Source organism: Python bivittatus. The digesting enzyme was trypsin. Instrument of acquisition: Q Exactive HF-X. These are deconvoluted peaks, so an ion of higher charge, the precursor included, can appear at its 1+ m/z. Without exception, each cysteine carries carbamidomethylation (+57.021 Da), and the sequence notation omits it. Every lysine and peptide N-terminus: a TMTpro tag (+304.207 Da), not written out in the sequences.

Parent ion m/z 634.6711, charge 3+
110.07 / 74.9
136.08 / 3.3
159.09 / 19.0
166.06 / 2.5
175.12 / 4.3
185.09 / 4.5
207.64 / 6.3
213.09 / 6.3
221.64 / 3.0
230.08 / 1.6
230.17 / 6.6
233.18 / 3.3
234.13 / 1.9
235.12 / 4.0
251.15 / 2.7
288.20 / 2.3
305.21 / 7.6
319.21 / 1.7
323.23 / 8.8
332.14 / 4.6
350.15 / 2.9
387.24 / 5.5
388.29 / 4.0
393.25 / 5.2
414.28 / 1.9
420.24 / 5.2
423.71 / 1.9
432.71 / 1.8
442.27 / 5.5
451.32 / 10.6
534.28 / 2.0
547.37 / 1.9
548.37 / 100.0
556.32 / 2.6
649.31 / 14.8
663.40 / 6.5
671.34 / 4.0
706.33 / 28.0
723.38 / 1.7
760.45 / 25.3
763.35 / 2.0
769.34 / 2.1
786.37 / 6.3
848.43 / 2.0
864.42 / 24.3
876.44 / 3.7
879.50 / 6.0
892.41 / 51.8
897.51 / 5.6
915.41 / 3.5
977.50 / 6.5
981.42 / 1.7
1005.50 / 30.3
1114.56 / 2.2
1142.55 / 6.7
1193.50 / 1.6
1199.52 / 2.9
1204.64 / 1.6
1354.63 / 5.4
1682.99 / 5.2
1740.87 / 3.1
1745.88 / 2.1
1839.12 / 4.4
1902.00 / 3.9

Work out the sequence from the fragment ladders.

For precursor m/z 634.6711 and charge 3+: neutral mass 1900.991 Da.

The y series is read from the C-terminus and starts from water plus a proton (19.018):
y1 451.32: +432.30 = K(+304.21)
y2 548.37: +97.05 = P
y3 663.40: +115.03 = D
y4 760.45: +97.05 = P
y5 897.51: +137.06 = H
Remaining mass between the last y ion and MH+: 1004.49 = a gap (residues unknown)

b-ion series, N-terminus onward, starting at 1.007 (a proton):
b1 420.24: +419.23 = D with the terminal +304.21
b2 534.28: +114.04 = N
b3 649.31: +115.03 = D
b4 706.33: +57.02 = G
b5 892.41: +186.08 = W
b6 1005.50: +113.09 = L/I
b7 1142.55: +137.05 = H
b9 1354.63: +212.08 = a gap consistent with D + P
End of the b ladder to MH+ - H2O: 529.36 = a gap consistent with K(+304.21) + P

Record: peptide DNDGWIHPDPK, matched; mass 1900.993 Da, calculated. The ladders do not distinguish L from I.

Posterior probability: 0.99
Identified fragments: 110.07 (imm. H), 159.09 (imm. W), 185.09 (internal-PD-CO), 213.09 (internal-PD), 230.08 (internal-ND), 235.12 (internal-HP), 251.15 (internal-IH), 305.21 (whole tag), 350.15 (internal-HPD), 420.24 (b1), 451.32 (y1), 534.28 (b2), 548.37 (y2), 649.31 (b3), 663.40 (y3), 706.33 (b4), 760.45 (y4), 864.42 (a5), 879.50 (y5-H2O), 892.41 (b5), 897.51 (y5), 977.50 (a6), 1005.50 (b6), 1114.56 (a7), 1142.55 (b7), 1354.63 (b9), 1902.00 (precursor)